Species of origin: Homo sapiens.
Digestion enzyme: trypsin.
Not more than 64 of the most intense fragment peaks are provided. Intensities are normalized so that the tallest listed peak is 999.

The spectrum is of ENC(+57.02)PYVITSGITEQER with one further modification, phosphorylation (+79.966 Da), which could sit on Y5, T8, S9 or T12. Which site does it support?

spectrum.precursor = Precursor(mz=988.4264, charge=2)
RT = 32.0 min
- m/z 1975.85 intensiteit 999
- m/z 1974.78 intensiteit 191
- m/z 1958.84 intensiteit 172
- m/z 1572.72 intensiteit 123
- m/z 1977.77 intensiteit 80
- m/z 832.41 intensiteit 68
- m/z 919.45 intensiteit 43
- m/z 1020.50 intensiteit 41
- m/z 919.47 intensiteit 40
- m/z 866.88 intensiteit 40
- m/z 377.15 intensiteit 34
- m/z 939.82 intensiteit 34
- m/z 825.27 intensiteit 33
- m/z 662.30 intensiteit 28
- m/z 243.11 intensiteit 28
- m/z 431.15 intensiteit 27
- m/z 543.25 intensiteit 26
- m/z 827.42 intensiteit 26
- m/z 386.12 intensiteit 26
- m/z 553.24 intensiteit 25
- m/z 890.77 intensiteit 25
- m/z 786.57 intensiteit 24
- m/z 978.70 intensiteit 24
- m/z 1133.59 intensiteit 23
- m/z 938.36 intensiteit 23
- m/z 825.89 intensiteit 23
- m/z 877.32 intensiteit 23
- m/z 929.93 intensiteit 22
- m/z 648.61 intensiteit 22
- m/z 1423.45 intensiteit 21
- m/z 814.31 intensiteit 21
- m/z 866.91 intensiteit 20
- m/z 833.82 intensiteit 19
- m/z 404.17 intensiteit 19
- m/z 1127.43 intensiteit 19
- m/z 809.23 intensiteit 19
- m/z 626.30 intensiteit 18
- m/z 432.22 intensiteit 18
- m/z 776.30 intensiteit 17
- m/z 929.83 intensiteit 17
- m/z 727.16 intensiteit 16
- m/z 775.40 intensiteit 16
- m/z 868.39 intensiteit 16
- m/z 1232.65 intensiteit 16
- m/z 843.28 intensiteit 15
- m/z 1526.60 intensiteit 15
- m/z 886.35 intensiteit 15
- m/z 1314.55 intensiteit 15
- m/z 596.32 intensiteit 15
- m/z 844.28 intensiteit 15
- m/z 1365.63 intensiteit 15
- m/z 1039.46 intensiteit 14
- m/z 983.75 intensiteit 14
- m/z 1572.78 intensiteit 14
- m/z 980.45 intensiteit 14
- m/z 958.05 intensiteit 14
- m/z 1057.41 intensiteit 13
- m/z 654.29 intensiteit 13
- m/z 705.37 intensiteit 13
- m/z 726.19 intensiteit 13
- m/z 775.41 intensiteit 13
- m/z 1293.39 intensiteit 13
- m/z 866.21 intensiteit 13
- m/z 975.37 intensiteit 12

Supporting ion data: y9 at 1020.50, y10 at 1133.59 and y11 at 1232.65. Fit: Y5, not T8. Supporting ion data: y8 at 919.45, y9 at 1020.50 and y10 at 1133.59. Fit: Y5, not S9. y7 at 832.41, y8 at 919.45 and y9 at 1020.50 can be matched with the modification on Y5, but not with it on T12. Site = Y5; peptide = ENC(+57.02)PY(+79.97)VITSGITEQER.

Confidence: 99%
Matched peaks:
432.22	y3 +QER
662.30	y5 +TE
775.40	y6 +I
832.41	y7 +G
919.45	y8 +S
1020.50	y9 +T
1133.59	y10 +I
1232.65	y11 +V
1572.72	y13 +PY(+79.97)
866.88	y14^2 +C(+57.02)
843.28	b6
1057.41	b8 +IT
1314.55	b11 +SGI
543.25	y4-H2O
386.12	b3-H2O
726.19	b5-H2O
825.27	b6-H2O
938.36	b7-H2O
1127.43	b9-NH3
1526.60	b13-H2O
1975.85	prec
553.24	PY(+79.97)VI internal
654.29	PY(+79.97)VIT internal